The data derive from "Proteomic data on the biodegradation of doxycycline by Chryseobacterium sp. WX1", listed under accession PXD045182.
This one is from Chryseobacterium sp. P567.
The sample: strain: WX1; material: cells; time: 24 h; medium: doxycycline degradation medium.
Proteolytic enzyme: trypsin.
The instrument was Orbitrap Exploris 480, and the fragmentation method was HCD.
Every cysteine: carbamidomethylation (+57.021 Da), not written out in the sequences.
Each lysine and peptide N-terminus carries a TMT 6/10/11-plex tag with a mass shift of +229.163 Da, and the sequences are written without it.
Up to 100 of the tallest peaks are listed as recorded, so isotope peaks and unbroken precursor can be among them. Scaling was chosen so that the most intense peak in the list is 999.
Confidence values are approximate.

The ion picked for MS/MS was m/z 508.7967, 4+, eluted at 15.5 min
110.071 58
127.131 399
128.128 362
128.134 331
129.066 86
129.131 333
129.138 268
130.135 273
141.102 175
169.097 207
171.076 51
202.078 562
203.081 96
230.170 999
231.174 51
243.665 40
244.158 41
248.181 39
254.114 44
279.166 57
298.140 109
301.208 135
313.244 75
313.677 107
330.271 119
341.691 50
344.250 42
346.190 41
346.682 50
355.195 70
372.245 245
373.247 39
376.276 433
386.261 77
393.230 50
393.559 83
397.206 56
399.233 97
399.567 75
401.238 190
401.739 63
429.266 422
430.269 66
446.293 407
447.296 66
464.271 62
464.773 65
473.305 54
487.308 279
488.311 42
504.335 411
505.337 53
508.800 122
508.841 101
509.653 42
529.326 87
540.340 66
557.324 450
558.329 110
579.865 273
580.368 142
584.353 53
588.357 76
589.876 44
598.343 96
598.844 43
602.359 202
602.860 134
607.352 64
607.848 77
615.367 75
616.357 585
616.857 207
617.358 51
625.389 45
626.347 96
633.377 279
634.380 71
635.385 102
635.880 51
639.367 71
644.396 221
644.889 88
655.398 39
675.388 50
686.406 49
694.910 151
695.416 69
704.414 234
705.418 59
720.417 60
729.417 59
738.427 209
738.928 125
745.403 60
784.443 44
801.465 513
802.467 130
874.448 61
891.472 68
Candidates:
1. AAGQSTEKPAEQK	99%
Mods: only the fixed ones
Theoretical neutral mass: 2031.1569 Da
Mass error: +0.4 ppm
Explained intensity: 74%
Bonds covered: 12 of 12
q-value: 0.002
Fragment matches: 230.170: whole tag; 616.357: b8^2; 801.465: y5; 557.324: b4; 376.276: y1; 429.266: b3; 504.335: y2; 127.131: reporter; 128.128: reporter; 129.131: reporter; 128.134: reporter; 487.308: y2-NH3; 633.377: y3; 579.865: y6^2; 130.135: reporter; 129.138: reporter; 372.245: b2; 704.414: y4; 738.427: y9^2; 616.857: b8^2+i; 169.097: internal-PA; 401.238: y5^2; 141.102: internal-PA-CO; 694.910: y8^2; 580.368: y6^2+i; 301.208: b1; 802.467: y5+i; 738.928: y9^2+i; 508.800: prec^4; 558.329: b4+i; 298.140: internal-PAE; 635.385: y7-H2O^2; 626.347: b5-H2O; 529.326: a4; 129.066: internal-AG; 607.848: b8-NH3^2; 588.357: internal-TEK; 615.367: y3-H2O; 634.380: y3+i; 695.416: y8^2+i; 430.269: b3+i; 607.352: b8-H2O^2; 401.739: y5^2+i; 874.448: b7; 745.403: b6; 705.418: y4+i; 729.417: y9-H2O^2; 505.337: y2+i; 617.358: b8^2+2i; 635.880: y7-H2O^2+i; 231.174: whole tag+i; 675.388: internal-STEK; 686.406: y4-H2O; 784.443: y5-NH3; 344.250: a2; 488.311: y2-NH3+i; 244.158: y2-NH3^2; 373.247: b2+i; 655.398: internal-EKPA